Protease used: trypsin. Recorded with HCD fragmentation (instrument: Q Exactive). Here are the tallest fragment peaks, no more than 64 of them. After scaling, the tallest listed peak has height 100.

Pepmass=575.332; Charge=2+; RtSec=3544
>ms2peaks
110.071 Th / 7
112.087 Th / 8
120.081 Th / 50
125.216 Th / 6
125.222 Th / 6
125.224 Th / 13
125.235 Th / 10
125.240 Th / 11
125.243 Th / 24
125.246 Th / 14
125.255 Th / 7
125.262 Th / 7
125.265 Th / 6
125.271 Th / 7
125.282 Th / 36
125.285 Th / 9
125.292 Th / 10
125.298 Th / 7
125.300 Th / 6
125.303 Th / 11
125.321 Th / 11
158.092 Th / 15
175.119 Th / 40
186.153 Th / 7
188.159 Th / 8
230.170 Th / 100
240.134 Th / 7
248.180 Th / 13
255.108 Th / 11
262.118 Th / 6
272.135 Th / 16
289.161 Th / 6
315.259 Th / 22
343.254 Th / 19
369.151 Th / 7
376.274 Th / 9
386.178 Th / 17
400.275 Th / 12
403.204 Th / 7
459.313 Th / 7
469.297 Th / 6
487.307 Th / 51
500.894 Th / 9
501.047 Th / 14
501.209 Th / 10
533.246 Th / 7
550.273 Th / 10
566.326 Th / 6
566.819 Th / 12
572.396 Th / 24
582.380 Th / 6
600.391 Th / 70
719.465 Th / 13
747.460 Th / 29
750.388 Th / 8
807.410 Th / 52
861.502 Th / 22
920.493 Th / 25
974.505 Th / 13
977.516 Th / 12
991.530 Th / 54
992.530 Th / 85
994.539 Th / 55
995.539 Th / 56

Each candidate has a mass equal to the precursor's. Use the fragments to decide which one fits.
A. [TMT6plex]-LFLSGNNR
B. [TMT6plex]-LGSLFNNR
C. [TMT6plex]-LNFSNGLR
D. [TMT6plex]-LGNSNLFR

Answer B: [TMT6plex]-LGSLFNNR. The number of matched b and y ions is 7 for A, 12 for B, 3 for C and 5 for D.

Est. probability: 0.99
Fragment assignments:
* 175.119 = y1
* 289.161 = y2
* 403.204 = y3
* 550.273 = y4
* 750.388 = y6
* 807.410 = y7
* 343.254 = b1
* 400.275 = b2
* 487.307 = b3
* 600.391 = b4
* 747.460 = b5
* 861.502 = b6
* 158.092 = y1-NH3
* 272.135 = y2-NH3
* 386.178 = y3-NH3
* 533.246 = y4-NH3
* 469.297 = b3-H2O
* 582.380 = b4-H2O
* 315.259 = a1
* 459.313 = a3
* 572.396 = a4
* 719.465 = a5
* 566.326 = precursor-H2O^2
* 566.819 = precursor-NH3^2
* 112.087 = immonium R-NH3
* 120.081 = immonium F
* 230.170 = tag ion